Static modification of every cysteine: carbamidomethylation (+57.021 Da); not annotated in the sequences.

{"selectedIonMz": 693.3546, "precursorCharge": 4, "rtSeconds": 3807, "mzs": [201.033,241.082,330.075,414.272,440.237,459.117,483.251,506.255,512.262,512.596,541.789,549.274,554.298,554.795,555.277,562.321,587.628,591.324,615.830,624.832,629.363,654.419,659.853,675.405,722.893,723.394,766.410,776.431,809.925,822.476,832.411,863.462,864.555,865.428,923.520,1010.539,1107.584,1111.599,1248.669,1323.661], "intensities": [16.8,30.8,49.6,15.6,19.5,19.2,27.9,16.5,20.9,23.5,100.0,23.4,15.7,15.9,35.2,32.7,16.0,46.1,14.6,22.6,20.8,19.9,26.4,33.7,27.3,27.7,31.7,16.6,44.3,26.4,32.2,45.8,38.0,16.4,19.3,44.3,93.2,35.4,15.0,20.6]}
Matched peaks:
414.272 y4
629.363 y6
776.431 y7
863.462 y8
1010.539 y9
1107.584 y10
554.298 y10^2
1323.661 y12
541.789 b10^2
591.324 b11^2
659.853 b12^2
440.237 b12^3
483.251 b13^3
512.262 b14^3
832.411 b15^2
555.277 b15^3
587.628 b16^3
512.596 b14^3+i
Top candidate: (carb)-EGRIRGAALDVHESEPFSFSQGPLK, strong, 90%
Intensity explained: 52%
Observed mass: 2769.389 Da
Order not shown by the fragments: E1-D10, S20-Q21, G22-K25

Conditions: Sample source (organism): Homo sapiens. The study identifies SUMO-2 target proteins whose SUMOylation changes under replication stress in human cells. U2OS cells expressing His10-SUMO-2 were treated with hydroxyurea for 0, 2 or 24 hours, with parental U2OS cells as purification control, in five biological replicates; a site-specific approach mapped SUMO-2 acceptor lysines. Experimental condition: strain: U2OS; treatment: hydroxyurea; time: 24 h; extract: His10-SUMO-2 conjugate purification (denaturing). Proteolytic enzyme: trypsin. Fragmentation: HCD.